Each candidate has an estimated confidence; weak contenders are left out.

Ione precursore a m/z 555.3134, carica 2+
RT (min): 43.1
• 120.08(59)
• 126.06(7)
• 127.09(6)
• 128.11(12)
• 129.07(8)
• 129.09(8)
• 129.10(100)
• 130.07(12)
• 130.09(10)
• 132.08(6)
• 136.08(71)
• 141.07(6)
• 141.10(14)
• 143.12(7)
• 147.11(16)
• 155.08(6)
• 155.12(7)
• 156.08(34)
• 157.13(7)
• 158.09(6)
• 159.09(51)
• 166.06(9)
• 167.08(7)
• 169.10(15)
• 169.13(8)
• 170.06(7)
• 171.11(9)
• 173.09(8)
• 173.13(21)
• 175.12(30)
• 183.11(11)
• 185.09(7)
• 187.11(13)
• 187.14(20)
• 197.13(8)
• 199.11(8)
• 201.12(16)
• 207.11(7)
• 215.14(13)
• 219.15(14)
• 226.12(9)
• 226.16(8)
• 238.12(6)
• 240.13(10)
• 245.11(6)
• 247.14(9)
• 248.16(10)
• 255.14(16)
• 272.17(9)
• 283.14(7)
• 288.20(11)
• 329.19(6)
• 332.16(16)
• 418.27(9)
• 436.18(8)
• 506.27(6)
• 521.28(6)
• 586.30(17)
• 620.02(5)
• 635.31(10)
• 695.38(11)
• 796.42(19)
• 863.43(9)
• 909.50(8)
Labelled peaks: 129.10: y1-H2O, 130.09: y1-NH3, 136.08: imm(Y), 147.11: y1, 173.13: a2, 183.11: b2-H2O, 201.12: b2, 248.16: y2, 418.27: y4, 436.18: internal-TYNG, 796.42: y7, 909.50: y8
Proposed peptide: VTITYNGITK (probable, 95%)
Theoretical neutral mass: 1108.6128 Da
Mass error: -0.5 ppm
Matched intensity: 33%
Backbone bonds with an ion: 5 of 9
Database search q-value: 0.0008
Cleavage: one end was not made by the enzyme
Stretches of unproven order: V1-T2, T4-N6, G7-I8

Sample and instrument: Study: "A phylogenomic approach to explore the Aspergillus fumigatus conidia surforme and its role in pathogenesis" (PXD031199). Sample conditions: material: conidial surface peptides (trypsin shaving); medium: potato dextrose agar. Protein digestion was performed with trypsin. The instrument used was Q Exactive HF.